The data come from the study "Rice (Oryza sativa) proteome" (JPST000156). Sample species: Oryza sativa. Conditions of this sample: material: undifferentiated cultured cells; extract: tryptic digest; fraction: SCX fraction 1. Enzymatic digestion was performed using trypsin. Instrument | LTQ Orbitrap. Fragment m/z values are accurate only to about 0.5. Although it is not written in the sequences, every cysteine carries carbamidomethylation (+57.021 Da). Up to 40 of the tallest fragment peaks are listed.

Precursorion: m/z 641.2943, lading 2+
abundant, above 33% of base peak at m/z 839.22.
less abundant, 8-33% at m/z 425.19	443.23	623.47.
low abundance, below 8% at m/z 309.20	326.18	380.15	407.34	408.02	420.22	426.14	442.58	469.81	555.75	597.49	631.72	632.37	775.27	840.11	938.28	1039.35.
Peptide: GNATVPAM(ox)EM(ox)TK (fairly high, 90%)
PTMs: oxidation on M8 and oxidation on M10; Monoisotopic mass: 1280.5741 Da; Mass error: -0.0 ppm; Explained intensity: 80%; Neutral mass: 1280.574 Da
Interpreted peaks:
839.22,y7
938.28,y8
1039.35,y9
443.23,b5
425.19,b5-H2O
632.37,prec-H2O^2+
840.11,y7 13C